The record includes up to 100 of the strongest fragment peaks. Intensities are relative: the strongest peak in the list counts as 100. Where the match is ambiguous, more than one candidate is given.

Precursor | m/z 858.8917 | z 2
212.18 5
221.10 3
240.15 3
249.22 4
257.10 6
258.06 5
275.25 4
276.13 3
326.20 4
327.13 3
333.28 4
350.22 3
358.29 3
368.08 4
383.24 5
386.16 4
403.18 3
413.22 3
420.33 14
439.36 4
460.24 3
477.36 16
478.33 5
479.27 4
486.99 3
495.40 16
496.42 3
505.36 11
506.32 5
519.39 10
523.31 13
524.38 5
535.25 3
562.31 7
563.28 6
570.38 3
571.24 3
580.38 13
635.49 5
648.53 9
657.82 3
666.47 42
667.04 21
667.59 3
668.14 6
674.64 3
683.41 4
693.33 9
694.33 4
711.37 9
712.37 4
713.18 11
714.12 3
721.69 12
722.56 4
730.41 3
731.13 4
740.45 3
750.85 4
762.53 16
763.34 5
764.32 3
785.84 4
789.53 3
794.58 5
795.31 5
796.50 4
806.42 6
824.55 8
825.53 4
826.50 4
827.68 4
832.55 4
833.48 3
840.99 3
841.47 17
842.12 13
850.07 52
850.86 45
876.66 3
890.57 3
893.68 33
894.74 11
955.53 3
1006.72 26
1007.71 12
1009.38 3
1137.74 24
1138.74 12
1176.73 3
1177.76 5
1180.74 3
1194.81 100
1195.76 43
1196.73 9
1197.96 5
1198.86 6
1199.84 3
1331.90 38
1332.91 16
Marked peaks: 333.28 [y3]; 420.33 [y4]; 519.39 [y5]; 648.53 [y6]; 762.53 [y7]; 893.68 [y8]; 1006.72 [y9]; 1137.74 [y10]; 1194.81 [y11]; 1331.90 [y12]; 666.47 [y12^2]; 523.31 [b5]; 580.38 [b6]; 711.37 [b7]; 824.55 [b8]; 955.53 [b9]; 1198.86 [b11]; 876.66 [y8-NH3]; 1176.73 [y11-H2O]; 1177.76 [y11-NH3]; 240.15 [b3-H2O]; 505.36 [b5-H2O]; 562.31 [b6-H2O]; 1180.74 [b11-H2O]; 358.29 [a4]; 495.40 [a5]; 683.41 [a7]; 721.69 [b14^2 or y13-H2O^2]; 850.07 [precursor-H2O^2]; 524.38 [b5 M+1]; 712.37 [b7 M+1]; 763.34 [y7 M+1]; 825.53 [b8 M+1]; 894.74 [y8 M+1]; 1007.71 [y9 M+1]; 1138.74 [y10 M+1]; 1195.76 [y11 M+1]; 1199.84 [b11 M+1]; 1332.91 [y12 M+1]
Potential peptides:
* EGAQHGMLMNEVSGTR (99%)
Formula: C68H113N23O25S2 | Theoretical neutral mass: 1715.7719 Da | Mass error: -1.8 ppm | Matched intensity: 64% | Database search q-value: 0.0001 | Precursor neutral mass: 1715.769 Da

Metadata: The specimen is from Arabidopsis thaliana. Sample conditions: genotype: DCS4 overexpression (Flag tag); treatment: immunoprecipitation bait DCS4 (Flag tag). The proteins underwent trypsin digestion. Spectra were recorded on Orbitrap Fusion using HCD fragmentation. Low-resolution MS/MS; allow 0.5 m/z on fragment masses.